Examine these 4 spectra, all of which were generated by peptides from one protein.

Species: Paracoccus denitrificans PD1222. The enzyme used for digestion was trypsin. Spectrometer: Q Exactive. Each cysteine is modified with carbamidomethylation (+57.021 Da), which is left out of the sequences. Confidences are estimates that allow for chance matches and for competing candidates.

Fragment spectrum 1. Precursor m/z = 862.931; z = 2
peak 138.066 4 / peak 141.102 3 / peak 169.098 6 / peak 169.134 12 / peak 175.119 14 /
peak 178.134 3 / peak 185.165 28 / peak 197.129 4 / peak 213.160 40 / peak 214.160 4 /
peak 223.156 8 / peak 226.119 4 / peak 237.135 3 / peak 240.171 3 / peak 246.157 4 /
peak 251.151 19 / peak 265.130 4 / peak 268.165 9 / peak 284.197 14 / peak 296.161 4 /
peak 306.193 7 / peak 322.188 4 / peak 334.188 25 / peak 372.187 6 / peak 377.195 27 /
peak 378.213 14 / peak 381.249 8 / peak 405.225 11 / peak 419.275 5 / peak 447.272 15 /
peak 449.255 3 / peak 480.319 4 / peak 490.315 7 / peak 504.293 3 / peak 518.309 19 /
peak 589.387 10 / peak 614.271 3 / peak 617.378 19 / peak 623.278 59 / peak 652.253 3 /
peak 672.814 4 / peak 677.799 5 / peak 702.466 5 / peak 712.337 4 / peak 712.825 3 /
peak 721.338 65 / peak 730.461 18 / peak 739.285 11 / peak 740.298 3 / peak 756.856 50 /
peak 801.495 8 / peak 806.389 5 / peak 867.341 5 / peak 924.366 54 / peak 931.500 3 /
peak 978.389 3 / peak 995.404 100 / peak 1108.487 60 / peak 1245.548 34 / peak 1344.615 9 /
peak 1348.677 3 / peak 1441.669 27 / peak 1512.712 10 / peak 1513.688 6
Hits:
#1 IVAPVHLAGQSCDMAR (prob. 99%)
Peak identities: 175.119 [y(1) +R], 246.157 [y(2) +A], 377.195 [y(3) +M], 652.253 [y(5) +CD], 739.285 [y(6) +S], 867.341 [y(7) +Q], 924.366 [y(8) +G], 995.404 [y(9) +A], 1108.487 [y(10) +L], 1245.548 [y(11) +H], 623.278 [y(11) 2+], 1344.615 [y(12) +V], 672.814 [y(12) 2+], 1441.669 [y(13) +P], 721.338 [y(13) 2+], 1512.712 [y(14) +A], 756.856 [y(14) 2+], 806.389 [y(15) 2+ +V], 213.160 [b(2) +IV], 284.197 [b(3) +A], 381.249 [b(4) +P], 480.319 [b(5) +V], 617.378 [b(6) +H], 730.461 [b(7) +L], 801.495 [b(8) +A], 1348.677 [b(13)], 614.271 [y(11)-H2O 2+], 712.337 [y(13)-H2O 2+], 712.825 [y(13)-NH3 2+], 185.165 [a(2)], 702.466 [a(7)], 141.102 [internal AP-CO], 169.098 [internal AP], 169.134 [internal PV-CO], 197.129 [internal PV], 223.156 [internal HL-CO], 237.135 [internal VH], 251.151 [internal HL], 268.165 [internal VAP], 322.188 [internal HLA], 334.188 [internal PVH], 405.225 [internal APVH], 447.272 [internal PVHL], 518.309 [internal PVHLA]

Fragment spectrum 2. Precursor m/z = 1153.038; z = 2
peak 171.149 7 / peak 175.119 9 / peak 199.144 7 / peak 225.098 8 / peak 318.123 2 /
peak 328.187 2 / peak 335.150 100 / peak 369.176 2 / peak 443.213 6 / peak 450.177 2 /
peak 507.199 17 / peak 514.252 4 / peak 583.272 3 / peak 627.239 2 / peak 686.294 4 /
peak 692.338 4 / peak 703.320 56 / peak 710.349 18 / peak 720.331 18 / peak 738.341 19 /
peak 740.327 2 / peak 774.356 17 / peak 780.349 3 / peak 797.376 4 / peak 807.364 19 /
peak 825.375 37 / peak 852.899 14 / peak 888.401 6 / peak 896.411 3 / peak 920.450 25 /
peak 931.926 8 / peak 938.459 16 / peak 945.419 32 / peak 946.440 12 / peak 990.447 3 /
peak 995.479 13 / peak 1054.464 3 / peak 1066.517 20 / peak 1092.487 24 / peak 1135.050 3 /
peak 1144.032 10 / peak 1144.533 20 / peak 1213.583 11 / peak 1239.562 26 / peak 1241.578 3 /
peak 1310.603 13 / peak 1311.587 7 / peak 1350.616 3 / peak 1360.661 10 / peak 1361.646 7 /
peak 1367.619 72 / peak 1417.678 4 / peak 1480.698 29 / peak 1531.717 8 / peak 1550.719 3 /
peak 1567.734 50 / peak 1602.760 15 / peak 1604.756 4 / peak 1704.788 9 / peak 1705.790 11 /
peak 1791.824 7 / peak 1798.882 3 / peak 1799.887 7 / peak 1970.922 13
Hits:
#1 VVEDASHSIGAFFGNAPVGDCR (prob. 99%)
Peak identities: 175.119 [y(1) +R], 335.150 [y(2) +C], 450.177 [y(3) +D], 507.199 [y(4) +G], 703.320 [y(6) +PV], 774.356 [y(7) +A], 888.401 [y(8) +N], 945.419 [y(9) +G], 1092.487 [y(10) +F], 1239.562 [y(11) +F], 1310.603 [y(12) +A], 1367.619 [y(13) +G], 1480.698 [y(14) +I], 1567.734 [y(15) +S], 1704.788 [y(16) +H], 852.899 [y(16) 2+], 1791.824 [y(17) +S], 896.411 [y(17) 2+], 931.926 [y(18) 2+ +A], 199.144 [b(2) +VV], 328.187 [b(3) +E], 443.213 [b(4) +D], 514.252 [b(5) +A], 738.341 [b(7) +SH], 825.375 [b(8) +S], 938.459 [b(9) +I], 995.479 [b(10) +G], 1066.517 [b(11) +A], 1213.583 [b(12) +F], 1360.661 [b(13) +F], 1417.678 [b(14) +G], 1531.717 [b(15) +N], 1602.760 [b(16) +A], 1798.882 [b(18) +PV], 1970.922 [b(20) +GD], 318.123 [y(2)-NH3], 686.294 [y(6)-NH3], 1550.719 [y(15)-NH3], 583.272 [b(6)-H2O], 720.331 [b(7)-H2O], 807.364 [b(8)-H2O], 920.450 [b(9)-H2O], 171.149 [a(2)], 710.349 [a(7)], 797.376 [a(8)], 1144.032 [parent-H2O 2+], 1144.533 [parent-NH3 2+], 225.098 [internal SH], 369.176 [internal PVGD], 1705.790 [y(16) iso1]

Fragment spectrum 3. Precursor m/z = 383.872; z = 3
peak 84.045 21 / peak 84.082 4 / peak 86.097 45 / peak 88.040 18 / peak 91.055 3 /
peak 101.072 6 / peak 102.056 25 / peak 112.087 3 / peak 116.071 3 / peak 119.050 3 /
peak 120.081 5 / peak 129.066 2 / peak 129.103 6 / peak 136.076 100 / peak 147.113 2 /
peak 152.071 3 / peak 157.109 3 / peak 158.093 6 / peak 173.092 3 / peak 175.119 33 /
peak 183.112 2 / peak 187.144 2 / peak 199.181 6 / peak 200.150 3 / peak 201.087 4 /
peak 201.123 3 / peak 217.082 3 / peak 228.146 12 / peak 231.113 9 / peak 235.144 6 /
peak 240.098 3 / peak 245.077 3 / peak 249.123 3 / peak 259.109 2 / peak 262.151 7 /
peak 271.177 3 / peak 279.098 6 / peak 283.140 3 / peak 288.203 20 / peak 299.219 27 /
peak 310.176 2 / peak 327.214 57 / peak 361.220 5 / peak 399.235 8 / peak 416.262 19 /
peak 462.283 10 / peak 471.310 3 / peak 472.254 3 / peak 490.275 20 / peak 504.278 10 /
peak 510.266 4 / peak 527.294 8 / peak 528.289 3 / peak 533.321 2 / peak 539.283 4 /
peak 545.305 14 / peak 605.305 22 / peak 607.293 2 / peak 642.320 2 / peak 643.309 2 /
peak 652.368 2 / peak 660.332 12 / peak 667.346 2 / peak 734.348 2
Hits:
#1 RAVYDEQLR (prob. 99%)
Peak identities: 175.119 [y(1) +R], 288.203 [y(2) +L], 416.262 [y(3) +Q], 545.305 [y(4) +E], 660.332 [y(5) +D], 228.146 [b(2) +RA], 327.214 [b(3) +V], 490.275 [b(4) +Y], 605.305 [b(5) +D], 734.348 [b(6) +E], 157.109 [y(1)-H2O], 158.093 [y(1)-NH3], 271.177 [y(2)-NH3], 399.235 [y(3)-NH3], 527.294 [y(4)-H2O], 642.320 [y(5)-H2O], 643.309 [y(5)-NH3], 200.150 [a(2)], 299.219 [a(3)], 462.283 [a(4)], 217.082 [internal DE-CO], 245.077 [internal DE], 279.098 [internal YD], 84.045 [immonium E-H2O], 86.097 [immonium L/I], 88.040 [immonium D], 101.072 [immonium Q], 102.056 [immonium E], 112.087 [immonium R-NH3], 136.076 [immonium Y]

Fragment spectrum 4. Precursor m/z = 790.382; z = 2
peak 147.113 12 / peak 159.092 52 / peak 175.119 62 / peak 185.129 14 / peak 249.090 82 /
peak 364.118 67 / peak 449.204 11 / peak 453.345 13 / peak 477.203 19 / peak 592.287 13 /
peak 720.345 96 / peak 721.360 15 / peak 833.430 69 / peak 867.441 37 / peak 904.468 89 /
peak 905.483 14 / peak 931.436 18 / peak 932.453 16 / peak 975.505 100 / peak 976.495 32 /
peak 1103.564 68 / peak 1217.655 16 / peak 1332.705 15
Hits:
#1 M[Oxidation]TDLQAALGASQMAR (prob. 99%)
Peak identities: 175.119 [y(1) +R], 592.287 [y(5)], 720.345 [y(7) +GA], 833.430 [y(8) +L], 904.468 [y(9) +A], 975.505 [y(10) +A], 1103.564 [y(11) +Q], 249.090 [b(2) +M[Oxidation]T], 364.118 [b(3) +D], 477.203 [b(4) +L], 449.204 [a(4)], 185.129 [internal AL]

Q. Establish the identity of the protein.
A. DegT/DnrJ/EryC1/StrS aminotransferase (Pden_3557, A1B7Y3).

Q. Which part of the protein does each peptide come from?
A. IVAPVHLAGQSCDMAR (127-142), VVEDASHSIGAFFGNAPVGDCR (154-175), MTDLQAALGASQMAR (245-259), RAVYDEQLR (271-279).

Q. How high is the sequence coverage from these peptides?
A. 62 of 384 residues covered (16%).